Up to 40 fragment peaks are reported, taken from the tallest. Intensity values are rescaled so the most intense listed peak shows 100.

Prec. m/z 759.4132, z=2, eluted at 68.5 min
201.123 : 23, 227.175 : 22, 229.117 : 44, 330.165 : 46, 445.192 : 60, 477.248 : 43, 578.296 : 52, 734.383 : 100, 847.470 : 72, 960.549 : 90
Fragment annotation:
477.25 y4
578.30 y5 +T
734.38 y7 +GV
847.47 y8 +L
960.55 y9 +L
229.12 b2 +LD
330.17 b3 +T
445.19 b4 +D
201.12 a2
227.18 internal IL
Candidates: {"LDTDILLGVTC[+57.0215]GLK": "99%"}
Error: -3.4 ppm; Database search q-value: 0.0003; Source protein: Glycerol-3-phosphate phosphatase (PGP, Q2T9S4); Location: 262-275; Taxon: Bos taurus; Order taken from the database: L1-D2, G8-V9, C11-K14

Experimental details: The sample is from Bos taurus. Experimental condition: strain: TBL20 (BL20 infected with Theileria annulata Hissar); material: extracellular vesicles from culture supernatant; treatment: Theileria annulata infection; time: 12 hours conditioning; medium: RPMI with 20% EV-depleted fetal calf serum; extract: ultracentrifugation EV pellet, tryptic digest. Peptides were produced with trypsin as the protease. The instrument in this experiment was Q Exactive.